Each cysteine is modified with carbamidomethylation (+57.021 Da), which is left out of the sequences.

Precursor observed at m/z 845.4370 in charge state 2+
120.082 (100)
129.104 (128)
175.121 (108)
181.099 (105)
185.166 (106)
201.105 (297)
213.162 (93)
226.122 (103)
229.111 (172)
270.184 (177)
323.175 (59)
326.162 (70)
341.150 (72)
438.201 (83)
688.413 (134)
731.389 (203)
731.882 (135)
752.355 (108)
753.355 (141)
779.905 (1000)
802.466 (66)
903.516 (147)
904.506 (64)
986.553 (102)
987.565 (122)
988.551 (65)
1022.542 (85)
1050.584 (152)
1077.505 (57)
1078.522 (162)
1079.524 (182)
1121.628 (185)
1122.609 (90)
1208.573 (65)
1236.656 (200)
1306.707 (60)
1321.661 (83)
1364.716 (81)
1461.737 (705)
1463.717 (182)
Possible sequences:
  MPPQDAFTTQWLVR (99%)
PTMs: none
Formula: C77H116N20O21S
Calculated monoisotopic mass: 1688.8345 Da
Precursor error: +14.8 ppm
Matched intensity: 61%
Bonds covered: 9 of 13
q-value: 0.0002
Annotation:
779.91,y13^2
1461.74,y12
201.11,a2
731.39,y12^2
1236.66,y10
1121.63,y9
1050.58,y8
903.52,y7
175.12,y1
185.17,int(LV-28)
226.12,int(PQ)
120.08,imm F
213.16,int(LV)
438.20,int(PPQD)
1364.72,y11
341.15,int(PQD)
326.16,b3
802.47,y6
323.18,int(PPQ)

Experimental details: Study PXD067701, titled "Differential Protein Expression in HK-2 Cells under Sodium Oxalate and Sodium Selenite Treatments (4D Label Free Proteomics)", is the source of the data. Sample species: Homo sapiens. Peptides were produced with trypsin as the protease. The spectra come from Q Exactive, and fragmentation was by HCD.